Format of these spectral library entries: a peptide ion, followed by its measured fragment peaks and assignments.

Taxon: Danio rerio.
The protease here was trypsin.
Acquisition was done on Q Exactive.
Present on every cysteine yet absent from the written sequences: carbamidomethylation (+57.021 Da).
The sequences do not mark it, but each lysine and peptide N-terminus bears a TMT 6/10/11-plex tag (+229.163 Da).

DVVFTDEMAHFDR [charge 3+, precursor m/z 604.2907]
102.056 (7) imm. E
104.053 (6) imm. M
110.072 (59) imm. H
120.081 (75) imm. F
175.119 (31) y1
209.104 (15) AH internal
230.171 (30) cleaved tag
273.121 (5) y2-NH3
285.135 (7) HF internal
345.198 (43) b1
376.276 (18)
409.103 (4)
416.271 (26) a2
437.216 (21) y3
444.266 (75) b2
463.587 (4)
515.340 (15) a3
543.336 (100) b3
544.295 (5)
574.276 (17) y4
645.311 (15) y5
690.404 (22) b4
776.351 (8) y6
906.477 (14) b6
1020.423 (5) y8
Conf.: 0.99

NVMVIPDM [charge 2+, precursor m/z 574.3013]
110.072 (16)
120.081 (18)
136.076 (22)
170.536 (13)
185.092 (20) PD-CO internal
213.087 (45) PD internal
230.171 (72) cleaved tag
344.214 (43) b1
345.198 (24)
362.140 (13) y3
376.277 (20)
415.286 (38) a2
443.281 (100) b2
476.238 (15)
552.339 (13)
645.397 (15) a4
673.393 (58) b4
Conf.: 0.95

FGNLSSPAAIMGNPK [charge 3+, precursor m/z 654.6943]
104.054 (13) imm. M
106.636 (8)
120.683 (8)
136.076 (8)
169.097 (27) PA internal
186.153 (9)
230.170 (55) cleaved tag
240.135 (10) PAA internal
376.276 (38) y1
400.220 (10)
473.330 (100) y2
491.303 (11)
548.306 (49) b3
644.393 (36) y4
661.386 (15) b4
722.352 (10)
748.421 (26) b5
775.439 (10) y5
817.444 (43) b6-H2O
835.453 (40) b6
975.548 (11) a8
1003.544 (13) b8
1074.579 (14) b9
Conf.: 0.90

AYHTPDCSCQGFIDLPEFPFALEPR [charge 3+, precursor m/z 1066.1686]
199.108 (12) TP internal
227.103 (31) PE internal
230.170 (14) cleaved tag
272.172 (100) y2
301.208 (39) b1
316.166 (15) PFA internal
373.117 (12) PDC internal
459.645 (10)
460.149 (11) PDCS internal
464.272 (50) b2
529.241 (11)
573.336 (33) a3
601.329 (61) b3
658.350 (15) y11²⁺
661.282 (14) b9²⁺
674.385 (13) a4
702.380 (77) b4
829.457 (48) y7
914.457 (18) b6
976.528 (34) y8
1202.625 (95) y10
1315.703 (47) y11
1430.734 (19) y12
1544.826 (14)
Conf.: 0.99